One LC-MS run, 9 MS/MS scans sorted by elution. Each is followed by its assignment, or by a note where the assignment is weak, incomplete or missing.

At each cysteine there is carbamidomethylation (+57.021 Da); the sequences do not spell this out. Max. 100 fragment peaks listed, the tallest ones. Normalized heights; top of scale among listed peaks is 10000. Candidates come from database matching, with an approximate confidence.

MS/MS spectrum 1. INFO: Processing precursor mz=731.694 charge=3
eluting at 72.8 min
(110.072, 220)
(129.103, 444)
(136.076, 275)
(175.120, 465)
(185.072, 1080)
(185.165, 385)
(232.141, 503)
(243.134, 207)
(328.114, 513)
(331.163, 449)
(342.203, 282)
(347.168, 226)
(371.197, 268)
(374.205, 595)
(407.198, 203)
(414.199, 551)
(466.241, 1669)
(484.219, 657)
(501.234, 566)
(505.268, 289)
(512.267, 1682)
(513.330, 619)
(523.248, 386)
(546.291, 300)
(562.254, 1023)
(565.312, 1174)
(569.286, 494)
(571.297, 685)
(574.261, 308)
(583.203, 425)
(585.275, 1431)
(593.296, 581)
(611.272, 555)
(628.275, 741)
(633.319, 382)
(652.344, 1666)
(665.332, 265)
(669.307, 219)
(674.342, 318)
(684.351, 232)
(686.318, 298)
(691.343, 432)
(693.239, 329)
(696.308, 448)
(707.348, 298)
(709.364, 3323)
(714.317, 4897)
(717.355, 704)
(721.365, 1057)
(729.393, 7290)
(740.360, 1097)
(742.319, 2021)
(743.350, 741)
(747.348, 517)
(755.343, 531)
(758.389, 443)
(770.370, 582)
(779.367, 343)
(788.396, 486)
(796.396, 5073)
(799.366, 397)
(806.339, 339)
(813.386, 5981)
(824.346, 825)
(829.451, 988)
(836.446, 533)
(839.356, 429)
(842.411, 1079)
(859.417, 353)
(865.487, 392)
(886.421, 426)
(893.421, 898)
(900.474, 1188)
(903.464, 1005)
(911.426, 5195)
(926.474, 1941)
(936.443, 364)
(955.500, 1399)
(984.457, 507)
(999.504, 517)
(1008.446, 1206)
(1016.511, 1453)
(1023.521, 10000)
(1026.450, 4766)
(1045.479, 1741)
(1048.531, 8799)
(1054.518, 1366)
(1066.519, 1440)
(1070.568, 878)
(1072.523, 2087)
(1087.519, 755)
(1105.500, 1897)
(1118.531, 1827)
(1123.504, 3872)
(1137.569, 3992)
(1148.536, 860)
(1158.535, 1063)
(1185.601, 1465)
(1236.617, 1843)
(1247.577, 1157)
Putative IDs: unknown
A peptide near this m/z would explain some peaks: IVEYLVGDGPQNR, 2+, precursor 730.38. Ions: y1 175.120, b3 342.203, b4 505.268, y5 571.297, y6 686.318, y8 842.411, y9 955.500

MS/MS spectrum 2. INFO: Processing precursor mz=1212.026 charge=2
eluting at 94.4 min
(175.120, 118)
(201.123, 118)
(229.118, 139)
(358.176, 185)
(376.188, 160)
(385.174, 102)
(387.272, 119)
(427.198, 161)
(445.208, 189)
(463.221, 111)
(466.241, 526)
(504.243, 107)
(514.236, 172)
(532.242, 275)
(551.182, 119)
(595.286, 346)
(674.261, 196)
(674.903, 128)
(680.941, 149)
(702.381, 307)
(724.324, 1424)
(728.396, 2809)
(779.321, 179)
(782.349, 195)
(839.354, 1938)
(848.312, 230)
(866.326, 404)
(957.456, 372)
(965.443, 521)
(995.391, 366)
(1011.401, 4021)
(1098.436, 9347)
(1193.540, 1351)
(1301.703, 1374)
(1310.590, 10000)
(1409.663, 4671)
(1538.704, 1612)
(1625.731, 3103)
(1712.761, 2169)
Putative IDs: none found

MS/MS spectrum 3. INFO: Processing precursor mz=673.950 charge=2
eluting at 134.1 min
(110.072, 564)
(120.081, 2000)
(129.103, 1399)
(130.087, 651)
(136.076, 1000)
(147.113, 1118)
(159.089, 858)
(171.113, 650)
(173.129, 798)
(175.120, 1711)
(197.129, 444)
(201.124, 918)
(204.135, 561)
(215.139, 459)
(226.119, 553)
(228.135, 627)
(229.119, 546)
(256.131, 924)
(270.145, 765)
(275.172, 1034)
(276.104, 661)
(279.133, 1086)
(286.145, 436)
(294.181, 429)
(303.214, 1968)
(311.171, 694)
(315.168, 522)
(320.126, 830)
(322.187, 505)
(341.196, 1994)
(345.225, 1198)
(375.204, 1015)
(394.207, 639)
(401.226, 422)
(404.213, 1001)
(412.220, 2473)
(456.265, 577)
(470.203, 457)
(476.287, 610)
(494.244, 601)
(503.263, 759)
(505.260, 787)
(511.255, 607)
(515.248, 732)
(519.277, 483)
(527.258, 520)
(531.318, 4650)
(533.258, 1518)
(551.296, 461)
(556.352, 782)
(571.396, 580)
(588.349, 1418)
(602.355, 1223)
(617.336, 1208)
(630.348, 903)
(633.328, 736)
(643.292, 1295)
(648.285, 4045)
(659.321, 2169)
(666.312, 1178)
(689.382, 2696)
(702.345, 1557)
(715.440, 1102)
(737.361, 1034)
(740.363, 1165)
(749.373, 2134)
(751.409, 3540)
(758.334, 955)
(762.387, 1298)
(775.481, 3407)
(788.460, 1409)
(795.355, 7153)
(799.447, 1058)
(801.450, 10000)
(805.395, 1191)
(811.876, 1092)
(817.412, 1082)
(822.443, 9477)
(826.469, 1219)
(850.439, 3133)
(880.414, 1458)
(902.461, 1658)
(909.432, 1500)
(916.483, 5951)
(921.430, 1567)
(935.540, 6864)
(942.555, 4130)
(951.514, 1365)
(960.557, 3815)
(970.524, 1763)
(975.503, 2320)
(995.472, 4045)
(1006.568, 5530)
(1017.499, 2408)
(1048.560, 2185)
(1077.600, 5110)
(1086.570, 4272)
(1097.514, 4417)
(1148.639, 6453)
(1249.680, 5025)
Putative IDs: not identified

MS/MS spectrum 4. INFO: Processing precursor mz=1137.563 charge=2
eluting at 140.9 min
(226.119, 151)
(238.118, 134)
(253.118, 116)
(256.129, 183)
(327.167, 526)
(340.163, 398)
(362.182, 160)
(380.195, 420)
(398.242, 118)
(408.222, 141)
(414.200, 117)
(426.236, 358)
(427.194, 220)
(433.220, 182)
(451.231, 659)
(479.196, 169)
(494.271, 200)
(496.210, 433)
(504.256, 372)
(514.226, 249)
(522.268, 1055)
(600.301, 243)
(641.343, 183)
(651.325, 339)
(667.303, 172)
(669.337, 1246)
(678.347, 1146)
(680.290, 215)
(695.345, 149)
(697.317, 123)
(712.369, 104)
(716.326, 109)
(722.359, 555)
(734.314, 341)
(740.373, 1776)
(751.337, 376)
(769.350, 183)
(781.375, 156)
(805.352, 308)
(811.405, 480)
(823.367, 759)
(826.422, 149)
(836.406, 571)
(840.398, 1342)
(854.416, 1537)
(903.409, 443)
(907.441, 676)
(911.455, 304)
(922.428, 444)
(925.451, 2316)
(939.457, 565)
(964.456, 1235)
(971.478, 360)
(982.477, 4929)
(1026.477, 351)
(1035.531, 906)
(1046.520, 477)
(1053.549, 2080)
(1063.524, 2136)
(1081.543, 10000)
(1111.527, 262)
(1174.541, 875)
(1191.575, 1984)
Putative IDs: unknown
A peptide near this m/z would explain some peaks: ELHAAFANAGVPQNSSPSAAVSF, 2+, precursor 1136.56. Ions: y2 253.118, b3 380.195, b4 451.231, b5 522.268, b6 669.337, y7 678.347, b7 740.373, b8 854.416, b9 925.451, b10 982.477, b11 1081.543

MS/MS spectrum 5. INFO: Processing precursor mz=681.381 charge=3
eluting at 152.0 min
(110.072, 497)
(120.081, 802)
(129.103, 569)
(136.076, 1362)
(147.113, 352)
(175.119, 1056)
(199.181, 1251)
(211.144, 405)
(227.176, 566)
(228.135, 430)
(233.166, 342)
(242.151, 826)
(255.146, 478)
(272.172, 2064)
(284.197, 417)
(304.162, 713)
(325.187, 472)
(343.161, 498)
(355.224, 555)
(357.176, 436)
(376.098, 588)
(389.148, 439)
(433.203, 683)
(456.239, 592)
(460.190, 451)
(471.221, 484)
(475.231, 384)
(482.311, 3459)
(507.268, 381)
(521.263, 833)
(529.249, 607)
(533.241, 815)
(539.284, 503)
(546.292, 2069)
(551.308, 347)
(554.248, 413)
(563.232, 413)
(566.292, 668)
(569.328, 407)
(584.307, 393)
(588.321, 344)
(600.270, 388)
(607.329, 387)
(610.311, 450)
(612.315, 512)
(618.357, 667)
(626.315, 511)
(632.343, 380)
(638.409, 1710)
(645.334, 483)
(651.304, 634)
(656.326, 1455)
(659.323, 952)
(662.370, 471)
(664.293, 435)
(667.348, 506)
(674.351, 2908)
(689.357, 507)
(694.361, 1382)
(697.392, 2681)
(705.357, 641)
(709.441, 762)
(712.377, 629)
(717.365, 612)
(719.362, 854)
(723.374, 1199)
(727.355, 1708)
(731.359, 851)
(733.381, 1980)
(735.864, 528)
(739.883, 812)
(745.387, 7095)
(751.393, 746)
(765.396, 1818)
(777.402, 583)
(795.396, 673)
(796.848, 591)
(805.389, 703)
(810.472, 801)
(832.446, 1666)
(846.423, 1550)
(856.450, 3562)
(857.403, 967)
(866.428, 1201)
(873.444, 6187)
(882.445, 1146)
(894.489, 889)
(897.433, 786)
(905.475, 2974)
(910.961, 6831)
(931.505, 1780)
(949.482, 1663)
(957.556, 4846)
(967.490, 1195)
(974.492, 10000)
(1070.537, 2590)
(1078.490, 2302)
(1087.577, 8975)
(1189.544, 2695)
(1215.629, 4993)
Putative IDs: no confident match

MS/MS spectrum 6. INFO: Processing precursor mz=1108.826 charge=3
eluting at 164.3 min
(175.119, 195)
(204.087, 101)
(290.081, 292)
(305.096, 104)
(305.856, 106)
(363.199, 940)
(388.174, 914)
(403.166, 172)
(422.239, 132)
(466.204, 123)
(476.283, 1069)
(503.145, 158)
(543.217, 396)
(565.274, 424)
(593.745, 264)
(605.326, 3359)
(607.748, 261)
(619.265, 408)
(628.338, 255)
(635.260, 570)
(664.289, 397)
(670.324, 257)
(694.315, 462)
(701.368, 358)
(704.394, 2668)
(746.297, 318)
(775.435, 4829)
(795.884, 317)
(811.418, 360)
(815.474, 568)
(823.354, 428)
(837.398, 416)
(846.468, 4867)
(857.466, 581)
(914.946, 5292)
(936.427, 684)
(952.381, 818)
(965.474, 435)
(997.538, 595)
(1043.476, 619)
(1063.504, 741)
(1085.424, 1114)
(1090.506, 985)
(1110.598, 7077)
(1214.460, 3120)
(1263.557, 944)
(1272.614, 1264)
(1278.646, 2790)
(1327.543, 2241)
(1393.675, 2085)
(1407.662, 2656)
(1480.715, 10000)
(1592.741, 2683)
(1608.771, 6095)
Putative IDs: no confident match

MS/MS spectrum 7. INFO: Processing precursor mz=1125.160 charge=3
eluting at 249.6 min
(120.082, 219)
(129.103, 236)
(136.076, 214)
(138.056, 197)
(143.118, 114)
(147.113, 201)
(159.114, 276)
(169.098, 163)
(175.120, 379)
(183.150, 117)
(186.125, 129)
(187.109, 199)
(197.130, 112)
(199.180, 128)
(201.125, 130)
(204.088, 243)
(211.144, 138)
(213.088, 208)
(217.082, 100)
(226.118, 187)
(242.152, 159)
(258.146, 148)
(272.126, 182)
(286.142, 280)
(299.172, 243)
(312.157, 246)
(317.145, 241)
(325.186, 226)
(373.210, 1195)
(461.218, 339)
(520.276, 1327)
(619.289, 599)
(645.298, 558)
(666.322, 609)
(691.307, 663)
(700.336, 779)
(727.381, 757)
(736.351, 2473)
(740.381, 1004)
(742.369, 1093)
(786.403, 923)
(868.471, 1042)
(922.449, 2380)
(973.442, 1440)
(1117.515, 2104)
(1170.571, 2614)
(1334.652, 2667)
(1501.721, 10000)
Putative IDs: no reliable match

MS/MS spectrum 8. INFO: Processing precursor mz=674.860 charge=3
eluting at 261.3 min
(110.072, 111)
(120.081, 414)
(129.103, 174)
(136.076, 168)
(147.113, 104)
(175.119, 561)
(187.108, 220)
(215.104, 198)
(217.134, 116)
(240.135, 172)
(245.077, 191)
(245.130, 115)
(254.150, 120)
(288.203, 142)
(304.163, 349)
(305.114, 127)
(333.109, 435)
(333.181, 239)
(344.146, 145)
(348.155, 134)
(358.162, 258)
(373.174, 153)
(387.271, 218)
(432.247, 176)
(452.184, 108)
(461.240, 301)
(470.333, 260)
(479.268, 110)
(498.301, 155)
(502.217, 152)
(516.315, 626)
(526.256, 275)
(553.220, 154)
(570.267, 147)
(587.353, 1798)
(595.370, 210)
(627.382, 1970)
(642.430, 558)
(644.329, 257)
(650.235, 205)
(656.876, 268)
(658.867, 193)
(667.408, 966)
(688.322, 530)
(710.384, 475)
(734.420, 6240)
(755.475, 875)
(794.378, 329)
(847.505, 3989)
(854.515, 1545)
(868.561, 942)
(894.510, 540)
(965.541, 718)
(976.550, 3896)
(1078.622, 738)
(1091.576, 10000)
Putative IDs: unknown
A peptide near this m/z would explain some peaks: ASVDELFAEIVR, 2+, precursor 674.86. Ions: y1 175.119, b4 373.174, y3 387.271, b5 502.217, y4 516.315, y5 587.353, y6 734.420, y7 847.505, y8 976.550, y9 1091.576

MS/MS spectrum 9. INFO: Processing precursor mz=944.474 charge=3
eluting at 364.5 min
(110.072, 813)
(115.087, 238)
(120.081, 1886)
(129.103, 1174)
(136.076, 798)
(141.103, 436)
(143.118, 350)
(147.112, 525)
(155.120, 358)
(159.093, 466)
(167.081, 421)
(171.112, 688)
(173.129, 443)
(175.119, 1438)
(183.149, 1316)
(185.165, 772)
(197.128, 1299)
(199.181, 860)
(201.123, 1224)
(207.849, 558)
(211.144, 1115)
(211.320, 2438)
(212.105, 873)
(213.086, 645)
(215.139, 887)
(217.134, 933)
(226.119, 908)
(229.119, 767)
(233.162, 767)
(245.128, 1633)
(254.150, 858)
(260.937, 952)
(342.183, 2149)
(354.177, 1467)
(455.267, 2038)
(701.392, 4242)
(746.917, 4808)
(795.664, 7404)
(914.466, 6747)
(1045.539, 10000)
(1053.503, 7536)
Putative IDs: unidentified

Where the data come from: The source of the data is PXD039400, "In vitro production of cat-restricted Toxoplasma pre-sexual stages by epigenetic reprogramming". The study covers Homo sapiens and Toxoplasma gondii RH. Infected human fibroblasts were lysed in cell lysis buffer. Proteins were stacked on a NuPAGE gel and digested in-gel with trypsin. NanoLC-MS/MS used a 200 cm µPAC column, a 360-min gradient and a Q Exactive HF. Recorded for this sample: strain: RH AP2XII-1 mAID / AP2XI-2 mAID; material: infected human foreskin fibroblast cells; genotype: AP2XII-1 and AP2XI-2 conditional double knockdown (auxin-inducible degron); treatment: indole-3-acetic acid (AP2 depletion); time: 48 h; medium: DMEM with 10% fetal bovine serum. Enzymatic digestion was performed using trypsin. Instrument | Q Exactive HF.